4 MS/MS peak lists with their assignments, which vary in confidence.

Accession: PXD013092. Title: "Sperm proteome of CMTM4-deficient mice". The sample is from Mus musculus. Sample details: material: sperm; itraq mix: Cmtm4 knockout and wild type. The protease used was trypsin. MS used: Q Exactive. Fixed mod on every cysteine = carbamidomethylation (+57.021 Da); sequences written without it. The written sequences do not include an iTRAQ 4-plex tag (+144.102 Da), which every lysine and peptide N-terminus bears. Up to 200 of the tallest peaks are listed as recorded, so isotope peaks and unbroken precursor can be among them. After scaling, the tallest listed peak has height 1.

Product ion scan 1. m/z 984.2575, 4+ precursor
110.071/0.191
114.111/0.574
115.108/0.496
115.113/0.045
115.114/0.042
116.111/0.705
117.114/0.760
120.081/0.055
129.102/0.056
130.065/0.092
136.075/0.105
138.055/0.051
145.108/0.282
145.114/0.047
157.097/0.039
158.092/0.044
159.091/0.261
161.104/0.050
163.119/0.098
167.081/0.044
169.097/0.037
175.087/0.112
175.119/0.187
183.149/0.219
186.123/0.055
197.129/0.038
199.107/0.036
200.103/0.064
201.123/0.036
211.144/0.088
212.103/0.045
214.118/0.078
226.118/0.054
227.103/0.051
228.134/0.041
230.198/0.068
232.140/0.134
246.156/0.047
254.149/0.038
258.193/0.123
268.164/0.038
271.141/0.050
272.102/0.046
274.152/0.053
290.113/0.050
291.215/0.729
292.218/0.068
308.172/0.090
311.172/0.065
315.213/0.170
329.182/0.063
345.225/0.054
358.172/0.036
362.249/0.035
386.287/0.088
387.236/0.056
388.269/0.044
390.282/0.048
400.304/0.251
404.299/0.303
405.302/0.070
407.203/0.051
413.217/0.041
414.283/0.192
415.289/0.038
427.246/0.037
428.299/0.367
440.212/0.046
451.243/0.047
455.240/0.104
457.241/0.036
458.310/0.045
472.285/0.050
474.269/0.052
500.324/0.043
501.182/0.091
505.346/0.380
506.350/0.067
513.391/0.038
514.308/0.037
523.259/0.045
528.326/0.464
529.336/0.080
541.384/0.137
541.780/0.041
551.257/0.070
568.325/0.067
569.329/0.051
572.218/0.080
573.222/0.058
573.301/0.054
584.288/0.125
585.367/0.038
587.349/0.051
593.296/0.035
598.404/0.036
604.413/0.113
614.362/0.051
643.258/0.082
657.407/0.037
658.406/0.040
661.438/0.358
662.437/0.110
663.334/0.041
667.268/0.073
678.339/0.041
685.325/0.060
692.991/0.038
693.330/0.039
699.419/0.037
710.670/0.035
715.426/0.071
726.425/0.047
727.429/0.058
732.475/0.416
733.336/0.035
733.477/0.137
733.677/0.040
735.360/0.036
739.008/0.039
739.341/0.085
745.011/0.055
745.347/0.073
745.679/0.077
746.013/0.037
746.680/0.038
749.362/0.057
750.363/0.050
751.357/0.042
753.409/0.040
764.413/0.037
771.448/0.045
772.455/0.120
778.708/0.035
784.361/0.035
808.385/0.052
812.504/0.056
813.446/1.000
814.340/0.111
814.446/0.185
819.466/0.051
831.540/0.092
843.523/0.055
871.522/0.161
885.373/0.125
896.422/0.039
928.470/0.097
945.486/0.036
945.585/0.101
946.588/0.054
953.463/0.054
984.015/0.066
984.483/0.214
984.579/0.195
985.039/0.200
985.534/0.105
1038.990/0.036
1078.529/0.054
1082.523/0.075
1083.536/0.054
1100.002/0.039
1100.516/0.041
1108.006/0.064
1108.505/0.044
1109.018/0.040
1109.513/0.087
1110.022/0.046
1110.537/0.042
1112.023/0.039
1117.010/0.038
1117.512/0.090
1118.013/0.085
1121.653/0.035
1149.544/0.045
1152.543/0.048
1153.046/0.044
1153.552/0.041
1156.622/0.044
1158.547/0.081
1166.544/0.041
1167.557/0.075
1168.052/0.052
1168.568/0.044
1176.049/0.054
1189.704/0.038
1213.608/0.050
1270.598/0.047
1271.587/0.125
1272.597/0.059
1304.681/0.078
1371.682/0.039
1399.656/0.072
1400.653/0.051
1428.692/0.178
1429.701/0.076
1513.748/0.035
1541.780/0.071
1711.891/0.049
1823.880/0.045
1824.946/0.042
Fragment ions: H immonium 110.071 | reporter 114.111 | reporter 115.108 | reporter 115.113 | reporter 115.114 | reporter 116.111 | reporter 117.114 | int. GV-28 129.102 | whole tag 145.108 | int. GV 157.097 | W immonium 159.091 | int. PI-28 183.149 | int. VN-28 186.123 | int. VP 197.129 | int. PT 199.107 | int. VT 201.123 | int. PI 211.144 | int. NP 212.103 | int. VN 214.118 | int. VAG 228.134 | a1 230.198 | b1 258.193 | int. GVN 271.141 | y1 291.215 | y1 13C 292.218 | int. VNP 311.172 | b2 315.213 | int. AGVT 329.182 | int. SGVN 358.172 | a3 386.287 | y2 404.299 | y2 13C 405.302 | b3 414.283 | b3 13C 415.289 | y3 505.346 | y3 13C 506.350 | b4 528.326 | b10^2+ 584.288 | y4 604.413 | y5 661.438 | y5 13C 662.437 | b11^2+ 685.325 | b18^3+ 692.991 | b18^3+ 13C 693.330 | b6 726.425 | y6 732.475 | y6 13C 733.477 | y7 831.540 | y8 945.585 | y8 13C 946.588 | b18^2+ 1038.990 | b9 1110.537 | b20-18^2+ 1117.010 | b20-17^2+ 1117.512 | b20-17^2+ 13C 1118.013 | b21-18^2+ 1166.544
Peptide call: LGVNPTSCHGW(+15.99)VLGEHGDSSVPIWSGVNVAGVTLK - 0.60; or LGVNPTSCHGWVLGEHGDSSVPIW(+15.99)SGVNVAGVTLK - 0.05
Same sequence; the site is what is uncertain.

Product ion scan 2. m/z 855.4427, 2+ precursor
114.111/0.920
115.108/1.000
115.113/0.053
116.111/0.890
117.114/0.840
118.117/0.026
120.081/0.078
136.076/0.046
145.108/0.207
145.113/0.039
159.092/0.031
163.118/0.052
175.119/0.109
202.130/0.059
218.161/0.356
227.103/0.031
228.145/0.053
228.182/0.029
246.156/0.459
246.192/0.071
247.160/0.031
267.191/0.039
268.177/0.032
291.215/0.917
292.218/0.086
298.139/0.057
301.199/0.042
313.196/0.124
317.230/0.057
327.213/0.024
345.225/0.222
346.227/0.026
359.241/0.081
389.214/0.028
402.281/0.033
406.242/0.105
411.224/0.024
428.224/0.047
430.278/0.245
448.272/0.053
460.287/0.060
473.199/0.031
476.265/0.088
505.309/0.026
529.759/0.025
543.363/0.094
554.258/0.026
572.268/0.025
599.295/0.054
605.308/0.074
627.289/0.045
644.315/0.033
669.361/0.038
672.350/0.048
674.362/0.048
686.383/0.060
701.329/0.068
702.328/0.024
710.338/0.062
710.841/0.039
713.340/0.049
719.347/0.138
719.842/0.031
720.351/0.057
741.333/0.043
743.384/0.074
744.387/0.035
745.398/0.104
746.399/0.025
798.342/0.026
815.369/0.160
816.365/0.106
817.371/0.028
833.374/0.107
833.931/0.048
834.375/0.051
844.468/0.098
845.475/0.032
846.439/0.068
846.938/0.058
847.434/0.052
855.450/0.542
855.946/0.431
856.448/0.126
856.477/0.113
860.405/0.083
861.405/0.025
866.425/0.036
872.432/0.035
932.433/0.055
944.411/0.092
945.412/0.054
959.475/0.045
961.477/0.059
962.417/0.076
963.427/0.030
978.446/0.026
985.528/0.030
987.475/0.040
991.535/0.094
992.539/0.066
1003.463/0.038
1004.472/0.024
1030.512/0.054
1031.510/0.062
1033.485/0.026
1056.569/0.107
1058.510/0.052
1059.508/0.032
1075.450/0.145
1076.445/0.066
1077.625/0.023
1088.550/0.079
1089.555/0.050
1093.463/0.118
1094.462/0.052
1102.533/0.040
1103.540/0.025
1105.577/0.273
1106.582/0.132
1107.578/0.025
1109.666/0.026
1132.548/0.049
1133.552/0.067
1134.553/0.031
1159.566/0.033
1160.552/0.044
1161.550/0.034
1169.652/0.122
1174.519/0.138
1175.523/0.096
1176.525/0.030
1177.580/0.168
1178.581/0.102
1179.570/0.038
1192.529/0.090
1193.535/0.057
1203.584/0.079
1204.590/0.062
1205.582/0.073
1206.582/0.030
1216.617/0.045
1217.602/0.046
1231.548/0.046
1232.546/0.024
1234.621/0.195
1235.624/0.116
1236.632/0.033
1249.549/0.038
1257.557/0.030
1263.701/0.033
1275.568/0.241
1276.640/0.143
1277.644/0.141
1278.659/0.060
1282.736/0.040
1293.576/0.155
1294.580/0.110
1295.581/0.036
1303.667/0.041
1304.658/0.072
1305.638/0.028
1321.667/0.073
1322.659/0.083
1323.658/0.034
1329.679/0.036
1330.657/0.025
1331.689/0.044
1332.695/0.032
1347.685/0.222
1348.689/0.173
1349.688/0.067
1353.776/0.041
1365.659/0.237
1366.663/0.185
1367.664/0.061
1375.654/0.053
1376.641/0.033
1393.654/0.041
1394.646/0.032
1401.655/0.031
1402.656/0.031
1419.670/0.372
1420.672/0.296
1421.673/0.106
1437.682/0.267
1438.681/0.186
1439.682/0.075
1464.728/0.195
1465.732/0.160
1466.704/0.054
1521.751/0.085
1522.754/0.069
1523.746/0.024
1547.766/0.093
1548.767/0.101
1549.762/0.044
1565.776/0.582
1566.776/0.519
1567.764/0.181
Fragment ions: nothing assigned
Peptide call: none found

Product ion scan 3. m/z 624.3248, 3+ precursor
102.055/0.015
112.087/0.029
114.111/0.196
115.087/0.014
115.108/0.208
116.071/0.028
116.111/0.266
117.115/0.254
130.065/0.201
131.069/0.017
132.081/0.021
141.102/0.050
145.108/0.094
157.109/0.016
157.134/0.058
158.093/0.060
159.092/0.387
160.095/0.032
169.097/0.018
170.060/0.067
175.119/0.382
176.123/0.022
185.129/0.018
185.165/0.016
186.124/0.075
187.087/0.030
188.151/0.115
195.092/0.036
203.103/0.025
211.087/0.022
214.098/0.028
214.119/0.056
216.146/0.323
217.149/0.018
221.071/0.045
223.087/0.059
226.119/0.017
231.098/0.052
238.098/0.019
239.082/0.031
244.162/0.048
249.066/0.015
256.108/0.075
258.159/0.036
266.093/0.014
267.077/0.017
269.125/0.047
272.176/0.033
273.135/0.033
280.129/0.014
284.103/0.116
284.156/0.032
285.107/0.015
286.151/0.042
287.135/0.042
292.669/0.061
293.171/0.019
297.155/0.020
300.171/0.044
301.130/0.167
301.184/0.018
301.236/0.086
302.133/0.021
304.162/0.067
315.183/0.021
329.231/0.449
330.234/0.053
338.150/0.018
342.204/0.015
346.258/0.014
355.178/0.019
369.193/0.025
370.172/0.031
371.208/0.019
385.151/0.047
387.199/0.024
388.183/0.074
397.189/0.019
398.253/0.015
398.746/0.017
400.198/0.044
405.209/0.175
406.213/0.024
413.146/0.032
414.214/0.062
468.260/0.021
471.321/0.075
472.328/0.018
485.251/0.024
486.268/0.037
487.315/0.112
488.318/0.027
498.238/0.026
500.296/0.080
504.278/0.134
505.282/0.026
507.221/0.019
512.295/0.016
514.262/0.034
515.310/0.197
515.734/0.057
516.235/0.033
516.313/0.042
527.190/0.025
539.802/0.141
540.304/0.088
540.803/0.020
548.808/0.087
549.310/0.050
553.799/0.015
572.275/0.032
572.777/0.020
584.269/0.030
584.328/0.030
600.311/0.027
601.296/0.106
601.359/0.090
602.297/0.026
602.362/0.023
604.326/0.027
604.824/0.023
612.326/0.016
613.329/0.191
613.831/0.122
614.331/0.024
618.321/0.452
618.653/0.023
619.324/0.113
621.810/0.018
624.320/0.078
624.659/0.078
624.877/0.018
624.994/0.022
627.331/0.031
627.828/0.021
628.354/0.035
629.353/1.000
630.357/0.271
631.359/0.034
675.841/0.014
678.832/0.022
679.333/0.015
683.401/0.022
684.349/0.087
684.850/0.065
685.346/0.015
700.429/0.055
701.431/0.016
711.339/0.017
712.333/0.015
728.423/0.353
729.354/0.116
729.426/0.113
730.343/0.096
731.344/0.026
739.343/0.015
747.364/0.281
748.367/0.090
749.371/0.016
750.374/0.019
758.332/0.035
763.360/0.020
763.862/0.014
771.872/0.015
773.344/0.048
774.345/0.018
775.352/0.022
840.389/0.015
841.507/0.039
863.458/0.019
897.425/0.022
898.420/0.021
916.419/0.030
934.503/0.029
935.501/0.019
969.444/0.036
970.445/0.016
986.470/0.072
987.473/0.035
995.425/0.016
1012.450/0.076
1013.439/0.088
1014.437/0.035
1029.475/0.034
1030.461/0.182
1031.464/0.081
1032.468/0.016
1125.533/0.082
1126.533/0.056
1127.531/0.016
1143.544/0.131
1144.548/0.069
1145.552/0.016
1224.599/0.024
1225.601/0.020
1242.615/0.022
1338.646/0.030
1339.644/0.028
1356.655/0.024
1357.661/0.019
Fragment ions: E immonium 102.055 | R-17 immonium 112.087 | reporter 114.111 | reporter 115.108 | reporter 116.111 | reporter 117.115 | whole tag 145.108 | y1-18 157.109 | y1-17 158.093 | W immonium 159.092 | W immonium 13C 160.095 | y1 175.119 | y1 13C 176.123 | int. NV-28 186.124 | a1 188.151 | int. TE-28 203.103 | int. NV 214.119 | b1 216.146 | b1 13C 217.149 | int. TE 231.098 | int. N(-17.03)W-28 256.108 | int. IW-28 272.176 | int. WN-28 273.135 | int. N(-17.03)W 284.103 | int. N(-17.03)W 13C 285.107 | y2-18 286.151 | y2-17 287.135 | int. IW 300.171 | int. WN 301.130 | a2 301.236 | int. WN 13C 302.133 | y2 304.162 | b2 329.231 | b2 13C 330.234 | y3-18 387.199 | y3-17 388.183 | int. IN(-17.03)W 397.189 | int. WNV 400.198 | y3 405.209 | y3 13C 406.213 | int. N(-17.03)WE 413.146 | int. IWN 414.214 | y4-18 486.268 | a3 487.315 | a3 13C 488.318 | y4 504.278 | y4 13C 505.282 | y8-17^2+ 507.221 | b3 515.310 | y8^2+ 515.734 | y8^2+ 13C 516.235 | b3 13C 516.313 | int. N(-17.03)WEN 527.190 | y9^2+ 572.275 | y9^2+ 13C 572.777 | y5-18 600.311 | y5-17 601.296 | a4 601.359 | y5-17 13C 602.297 | a4 13C 602.362 | b4-17 612.326 | y5 618.321 | y5 13C 619.324 | y10^2+ 621.810 | parent^3+ 624.320 | parent^3+ 13C 624.659 | parent^3+ 13C2 624.994 | b4 629.353 | b4 13C 630.357 | b4 13C2 631.359 | y11^2+ 678.832 | y11^2+ 13C 679.333 | a5 700.429 | a5 13C 701.431 | b5 728.423 | y6-18 729.354 | b5 13C 729.426 | y6-17 730.343 | y6-17 13C 731.344 | y6 747.364 | y6 13C 748.367 | y6 13C2 749.371 | y12-17^2+ 763.360 | y12-17^2+ 13C 763.862 | y12^2+ 771.872 | b6 841.507 | y7-17 916.419 | y8-18 1012.450 | y8-17 1013.439 | y8-17 13C 1014.437 | y8 1030.461 | y8 13C 1031.464 | y8 13C2 1032.468 | y9-18 1125.533 | y9-18 13C 1126.533 | y9-18 13C2 1127.531 | y9 1143.544 | y9 13C 1144.548 | y9 13C2 1145.552 | y10-18 1224.599 | y10-18 13C 1225.601 | y10 1242.615 | y11-18 1338.646 | y11-18 13C 1339.644 | y11 1356.655 | y11 13C 1357.661
Peptide call: AIWNVIN(-17.03)WENVTER - 0.75

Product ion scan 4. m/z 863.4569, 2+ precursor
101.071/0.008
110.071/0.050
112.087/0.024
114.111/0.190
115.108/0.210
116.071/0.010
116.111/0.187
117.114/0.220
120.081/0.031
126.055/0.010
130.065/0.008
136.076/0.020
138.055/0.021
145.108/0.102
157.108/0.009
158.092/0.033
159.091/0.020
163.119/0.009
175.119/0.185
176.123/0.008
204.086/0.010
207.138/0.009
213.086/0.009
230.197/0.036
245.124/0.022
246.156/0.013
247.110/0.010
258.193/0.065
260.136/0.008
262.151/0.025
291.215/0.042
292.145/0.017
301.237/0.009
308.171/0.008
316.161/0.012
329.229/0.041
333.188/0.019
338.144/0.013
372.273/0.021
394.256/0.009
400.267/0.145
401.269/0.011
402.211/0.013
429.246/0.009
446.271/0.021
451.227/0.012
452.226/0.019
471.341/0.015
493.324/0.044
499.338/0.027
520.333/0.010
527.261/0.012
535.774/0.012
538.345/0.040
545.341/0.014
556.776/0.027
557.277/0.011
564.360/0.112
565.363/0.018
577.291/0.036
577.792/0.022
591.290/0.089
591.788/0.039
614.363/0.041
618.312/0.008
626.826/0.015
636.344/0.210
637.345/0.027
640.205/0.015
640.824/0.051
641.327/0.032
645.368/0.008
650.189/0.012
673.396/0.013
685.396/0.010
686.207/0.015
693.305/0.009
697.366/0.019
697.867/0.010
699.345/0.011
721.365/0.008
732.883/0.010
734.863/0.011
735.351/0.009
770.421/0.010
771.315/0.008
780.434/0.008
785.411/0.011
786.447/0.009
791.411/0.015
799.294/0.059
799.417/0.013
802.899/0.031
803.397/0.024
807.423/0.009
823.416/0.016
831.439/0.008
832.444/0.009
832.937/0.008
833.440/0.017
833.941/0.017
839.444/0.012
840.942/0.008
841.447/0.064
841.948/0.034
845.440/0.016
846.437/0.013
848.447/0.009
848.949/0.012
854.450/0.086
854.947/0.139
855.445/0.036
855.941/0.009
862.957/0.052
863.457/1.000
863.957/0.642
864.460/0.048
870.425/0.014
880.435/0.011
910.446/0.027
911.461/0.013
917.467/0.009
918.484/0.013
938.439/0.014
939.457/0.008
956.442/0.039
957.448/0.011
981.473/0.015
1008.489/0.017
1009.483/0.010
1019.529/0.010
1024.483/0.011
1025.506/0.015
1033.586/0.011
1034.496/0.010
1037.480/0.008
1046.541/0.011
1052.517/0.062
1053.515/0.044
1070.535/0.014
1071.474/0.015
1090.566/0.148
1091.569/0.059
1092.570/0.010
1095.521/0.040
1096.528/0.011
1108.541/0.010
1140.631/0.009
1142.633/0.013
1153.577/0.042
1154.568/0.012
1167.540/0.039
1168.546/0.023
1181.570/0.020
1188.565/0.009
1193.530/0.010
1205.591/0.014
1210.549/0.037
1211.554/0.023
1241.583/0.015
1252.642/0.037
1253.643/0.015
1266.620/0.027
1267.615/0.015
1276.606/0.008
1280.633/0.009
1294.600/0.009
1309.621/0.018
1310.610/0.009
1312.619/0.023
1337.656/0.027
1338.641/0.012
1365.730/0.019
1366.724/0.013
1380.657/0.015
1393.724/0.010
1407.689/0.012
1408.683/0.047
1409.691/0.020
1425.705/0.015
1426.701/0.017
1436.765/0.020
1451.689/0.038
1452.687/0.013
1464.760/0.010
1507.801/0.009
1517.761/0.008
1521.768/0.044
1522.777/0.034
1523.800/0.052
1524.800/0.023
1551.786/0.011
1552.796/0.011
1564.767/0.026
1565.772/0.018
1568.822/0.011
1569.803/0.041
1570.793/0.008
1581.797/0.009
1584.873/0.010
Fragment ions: Q immonium 101.071 | R-17 immonium 112.087 | reporter 114.111 | reporter 115.108 | reporter 116.111 | reporter 117.114 | whole tag 145.108 | y1-18 157.108 | y1-17 158.092 | y1 175.119 | y1 13C 176.123 | a1 230.197 | y2-17 245.124 | b1 258.193 | y2 262.151 | a2 301.237 | y3-17 316.161 | b2 329.229 | y3 333.188 | a3 372.273 | b3 400.267 | b3 13C 401.269 | y4-17 429.246 | y4 446.271 | y8-17^2+ 451.227 | a4 471.341 | b4 499.338 | y5 545.341 | b5 636.344 | b5 13C 637.345 | y6 673.396 | y13^2+ 699.345 | y14^2+ 734.863 | y7-17 770.421 | parent-18^2+ 854.450 | parent-17^2+ 854.947 | parent-17^2+ 13C 855.445 | parent-17^2+ 13C2 855.941 | parent^2+ 863.457 | parent^2+ 13C 863.957 | parent^2+ 13C2 864.460 | y8 918.484 | y9 1019.529 | y10 1090.566 | y10 13C 1091.569 | y10 13C2 1092.570 | a10 1153.577 | b10 1181.570 | y11-17 1210.549 | y11-17 13C 1211.554 | a11 1252.642 | a11 13C 1253.643 | b11 1280.633 | y12-17 1309.621 | a12 1365.730 | a12 13C 1366.724 | y13-17 1380.657 | b12 1393.724 | a13 1436.765 | y14-17 1451.689 | y14-17 13C 1452.687 | b13 1464.760 | a14 1523.800 | a14 13C 1524.800 | b14 1551.786 | b14 13C 1552.796
Peptide call: LAAVDATMNQVLASR with a sodium ion in place of a proton (+21.982 Da); the site is not settled - 0.90